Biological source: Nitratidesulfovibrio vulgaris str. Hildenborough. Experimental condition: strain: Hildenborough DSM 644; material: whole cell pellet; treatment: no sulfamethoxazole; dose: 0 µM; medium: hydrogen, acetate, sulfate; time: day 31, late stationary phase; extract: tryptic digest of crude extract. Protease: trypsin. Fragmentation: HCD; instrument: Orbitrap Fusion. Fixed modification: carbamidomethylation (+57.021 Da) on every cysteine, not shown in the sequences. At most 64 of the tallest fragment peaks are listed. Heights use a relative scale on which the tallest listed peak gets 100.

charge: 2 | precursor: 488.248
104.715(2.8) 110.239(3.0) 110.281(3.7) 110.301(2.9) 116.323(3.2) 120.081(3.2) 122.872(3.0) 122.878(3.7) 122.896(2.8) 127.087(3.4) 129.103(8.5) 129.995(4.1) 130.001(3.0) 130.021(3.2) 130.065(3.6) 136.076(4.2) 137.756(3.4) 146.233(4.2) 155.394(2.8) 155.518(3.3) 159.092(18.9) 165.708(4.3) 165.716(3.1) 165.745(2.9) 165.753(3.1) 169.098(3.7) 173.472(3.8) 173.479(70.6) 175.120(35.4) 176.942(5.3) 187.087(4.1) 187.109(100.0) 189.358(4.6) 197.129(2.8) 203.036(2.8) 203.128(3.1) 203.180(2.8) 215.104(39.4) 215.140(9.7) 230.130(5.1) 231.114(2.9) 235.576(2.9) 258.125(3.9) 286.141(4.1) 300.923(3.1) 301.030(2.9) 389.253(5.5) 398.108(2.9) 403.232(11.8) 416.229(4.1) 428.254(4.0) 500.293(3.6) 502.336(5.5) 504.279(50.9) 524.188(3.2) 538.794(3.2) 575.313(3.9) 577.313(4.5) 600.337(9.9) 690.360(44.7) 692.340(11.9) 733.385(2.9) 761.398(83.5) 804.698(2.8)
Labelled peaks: 175.120: y1 | 403.232: y3 | 504.279: y4 | 690.360: y5 | 761.398: y6 | 215.104: b2 | 286.141: b3 | 187.109: a2 | 197.129: internal TL-H2O | 215.140: internal TL | 230.130: internal AW-CO | 258.125: internal AW | 159.092: immonium W
Putative IDs:
#1 DVAWTLDR, probability 0.98
Mods: none; Elemental formula: C43H66N12O14; Calculated mass: 974.4821 Da; Share of listed intensity explained: 61%; Bond coverage: 5 of 7; Protein's organism: Nitratidesulfovibrio vulgaris; Neutral mass: 974.481 Da; Residues the ladder does not order: D1-V2, L6-D7